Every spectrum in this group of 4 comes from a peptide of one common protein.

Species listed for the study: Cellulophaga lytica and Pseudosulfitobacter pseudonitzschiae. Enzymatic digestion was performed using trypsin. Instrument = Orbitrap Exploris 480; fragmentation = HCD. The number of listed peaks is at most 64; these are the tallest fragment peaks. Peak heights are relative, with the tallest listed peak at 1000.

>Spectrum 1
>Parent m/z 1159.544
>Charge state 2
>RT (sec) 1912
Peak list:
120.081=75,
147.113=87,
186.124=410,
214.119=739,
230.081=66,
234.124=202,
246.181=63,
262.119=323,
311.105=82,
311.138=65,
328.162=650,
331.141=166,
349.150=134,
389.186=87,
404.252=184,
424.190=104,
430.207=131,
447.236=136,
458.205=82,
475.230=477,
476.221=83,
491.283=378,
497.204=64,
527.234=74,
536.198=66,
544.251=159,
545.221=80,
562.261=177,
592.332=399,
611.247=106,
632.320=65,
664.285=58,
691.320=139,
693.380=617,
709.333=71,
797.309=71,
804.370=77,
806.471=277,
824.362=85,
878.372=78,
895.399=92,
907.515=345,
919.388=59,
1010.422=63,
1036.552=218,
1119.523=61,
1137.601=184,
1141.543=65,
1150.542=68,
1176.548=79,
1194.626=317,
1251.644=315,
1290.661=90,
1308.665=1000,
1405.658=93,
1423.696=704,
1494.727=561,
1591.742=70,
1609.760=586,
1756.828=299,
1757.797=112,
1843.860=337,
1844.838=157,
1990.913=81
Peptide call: NVNFSFDADGGGTETLTTSGTVK (prob. 0.99)
Peak labels:
- y14, 1308.665
- b2, 214.119
- y15, 1423.696
- b3, 328.162
- y7, 693.380
- y17, 1609.760
- y16, 1494.727
- b4, 475.230
- a2, 186.124
- y6, 592.332
- y5, 491.283
- y9, 907.515
- y19, 1843.860
- internal-NF, 262.119
- y12, 1194.626
- y13, 1251.644
- y18, 1756.828
- y8, 806.471
- y10, 1036.552
- internal-NF-CO, 234.124
- y4, 404.252
- y11, 1137.601
- b5, 562.261
- internal-NFS-H2O, 331.141
- b5-H2O, 544.251
- b6-H2O, 691.320
- a4, 447.236
- internal-NFS, 349.150
- b8, 895.399
- y14-H2O, 1290.661
- y1, 147.113
- b7, 824.362
- b4-NH3, 458.205
- y20, 1990.913
- b8-NH3, 878.372
- immonium F, 120.081
- b6, 709.333
- y17-H2O, 1591.742
- parent-H2O(2+), 1150.542
- b3-NH3, 311.138
- internal-FSFD, 497.204
- b9, 1010.422
- y2, 246.181

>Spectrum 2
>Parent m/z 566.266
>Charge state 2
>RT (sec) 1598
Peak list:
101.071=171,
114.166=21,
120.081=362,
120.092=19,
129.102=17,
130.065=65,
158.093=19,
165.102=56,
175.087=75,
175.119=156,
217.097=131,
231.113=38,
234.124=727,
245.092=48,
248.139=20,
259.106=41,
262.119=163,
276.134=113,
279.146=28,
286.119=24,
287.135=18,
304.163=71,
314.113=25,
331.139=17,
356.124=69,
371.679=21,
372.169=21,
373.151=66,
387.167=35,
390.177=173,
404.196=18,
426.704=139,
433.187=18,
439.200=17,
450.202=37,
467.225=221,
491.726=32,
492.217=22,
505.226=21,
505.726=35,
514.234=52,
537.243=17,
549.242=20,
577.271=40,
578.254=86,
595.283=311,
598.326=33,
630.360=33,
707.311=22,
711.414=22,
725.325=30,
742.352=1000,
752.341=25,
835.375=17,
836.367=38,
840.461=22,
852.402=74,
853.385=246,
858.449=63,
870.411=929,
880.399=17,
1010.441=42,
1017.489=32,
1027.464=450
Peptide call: NFQFQYER (prob. 0.99)
Peak labels:
- y5, 742.352
- y6, 870.411
- a2, 234.124
- immonium F, 120.081
- y4, 595.283
- y6-NH3, 853.385
- y3, 467.225
- b3, 390.177
- immonium Q, 101.071
- b2, 262.119
- y1, 175.119
- y6-H2O(2+), 426.704
- internal-FQ, 276.134
- y4-NH3, 578.254
- y6-H2O, 852.402
- y2, 304.163
- b3-NH3, 373.151
- b2-NH3, 245.092
- y4-H2O, 577.271
- y3-NH3, 450.202
- y5-NH3, 725.325
- b3-H2O, 372.169
- y5(2+), 371.679
- internal-FQ-CO, 248.139
- y1-NH3, 158.093
- y2-NH3, 287.135
- internal-QFQ, 404.196
- internal-FQY, 439.200
- b4, 537.243
Likely interfering peptide: ARLEQIEPMEVVQR, 3+, precursor 566.64. Ions: y5 630.360, b6 711.414, b7 840.461, y7 858.449

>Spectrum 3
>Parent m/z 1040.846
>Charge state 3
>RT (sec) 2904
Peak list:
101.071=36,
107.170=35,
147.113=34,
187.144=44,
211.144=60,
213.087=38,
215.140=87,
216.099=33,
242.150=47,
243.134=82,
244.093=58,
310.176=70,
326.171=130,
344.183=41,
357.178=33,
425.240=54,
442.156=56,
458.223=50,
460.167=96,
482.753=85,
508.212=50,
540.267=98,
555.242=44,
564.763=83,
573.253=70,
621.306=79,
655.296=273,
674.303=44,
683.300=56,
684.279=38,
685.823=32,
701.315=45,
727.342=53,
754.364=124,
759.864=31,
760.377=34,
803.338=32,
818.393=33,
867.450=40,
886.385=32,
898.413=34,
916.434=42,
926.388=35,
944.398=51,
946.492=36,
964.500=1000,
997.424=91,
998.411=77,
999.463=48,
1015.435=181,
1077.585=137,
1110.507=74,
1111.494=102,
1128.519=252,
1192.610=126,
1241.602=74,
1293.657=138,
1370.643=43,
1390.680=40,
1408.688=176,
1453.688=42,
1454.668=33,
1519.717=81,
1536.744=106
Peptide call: ELSQNEQDALLETLQDTDIPLVDTEYK (prob. 0.99)
Peak labels:
- y8, 964.500
- y5, 655.296
- b10, 1128.519
- b9, 1015.435
- y12, 1408.688
- y11, 1293.657
- y9, 1077.585
- internal-DIP, 326.171
- y10, 1192.610
- y6, 754.364
- y13, 1536.744
- b10-NH3, 1111.494
- y4, 540.267
- internal-QDTD, 460.167
- b9-H2O, 997.424
- a2, 215.140
- y8(2+), 482.753
- b2, 243.134
- y13-NH3, 1519.717
- b9-NH3, 998.411
- b11, 1241.602
- b10-H2O, 1110.507
- y2, 310.176
- internal-IP, 211.144
- internal-NE, 244.093
- b6-H2O, 683.300
- internal-PLVD, 425.240
- b8, 944.398
- b4, 458.223
- internal-LQ, 242.150
- b6, 701.315
- b5-NH3, 555.242
- b12, 1370.643
- b13-H2O, 1453.688
- internal-LET, 344.183
- y7, 867.450
- y12-H2O, 1390.680
- b6-NH3, 684.279
- y8-H2O, 946.492
- immonium Q, 101.071
- b8-H2O, 926.388
- y1, 147.113
- internal-LQD, 357.178
- internal-SQ, 216.099
- b13-NH3, 1454.668
- y13-H2O(2+), 759.864

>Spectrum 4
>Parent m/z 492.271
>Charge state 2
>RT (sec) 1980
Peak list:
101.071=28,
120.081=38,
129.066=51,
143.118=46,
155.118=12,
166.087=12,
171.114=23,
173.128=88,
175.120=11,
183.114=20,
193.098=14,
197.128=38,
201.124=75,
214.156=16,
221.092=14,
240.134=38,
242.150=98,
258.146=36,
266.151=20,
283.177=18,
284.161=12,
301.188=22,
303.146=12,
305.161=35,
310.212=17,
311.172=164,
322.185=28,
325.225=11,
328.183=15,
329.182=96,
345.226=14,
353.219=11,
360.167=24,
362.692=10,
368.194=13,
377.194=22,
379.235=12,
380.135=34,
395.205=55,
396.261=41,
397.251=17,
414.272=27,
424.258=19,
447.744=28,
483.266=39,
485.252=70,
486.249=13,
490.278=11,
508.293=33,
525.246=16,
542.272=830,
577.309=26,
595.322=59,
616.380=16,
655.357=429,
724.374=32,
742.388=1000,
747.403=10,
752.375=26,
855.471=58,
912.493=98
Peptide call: AGLSIGYRF (prob. 0.99)
Peak labels:
- y6, 742.388
- y4, 542.272
- y5, 655.357
- b4-H2O, 311.172
- b3, 242.150
- y8, 912.493
- b4, 329.182
- internal-LS-CO, 173.128
- internal-LS, 201.124
- y3, 485.252
- y7, 855.471
- b2, 129.066
- internal-GL-CO, 143.118
- parent-H2O(2+), 483.266
- immonium F, 120.081
- internal-GLS-H2O, 240.134
- internal-GLS, 258.146
- y2-NH3, 305.161
- y6-H2O, 724.374
- y8-H2O(2+), 447.744
- y2, 322.185
- a2, 101.071
- internal-GL, 171.114
- a4, 301.188
- internal-GYR, 377.194
- internal-LS-H2O, 183.114
- b5-H2O, 424.258
- y4-NH3, 525.246
- a3, 214.156
- y5(2+), 328.183
- internal-GY-CO, 193.098
- internal-GY, 221.092
- y1, 166.087
- internal-IGYR, 490.278
- y6-H2O(2+), 362.692

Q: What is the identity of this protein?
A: DUF3575 domain-containing protein (Celly_0556, F0RAJ8, Cellulophaga lytica).

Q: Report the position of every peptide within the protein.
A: NFQFQYER (57-64), NVNFSFDADGGGTETLTTSGTVK (145-167), ELSQNEQDALLETLQDTDIPLVDTEYK (210-236), AGLSIGYRF (255-263).

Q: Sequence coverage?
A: 67 of 263 residues, which is 25%.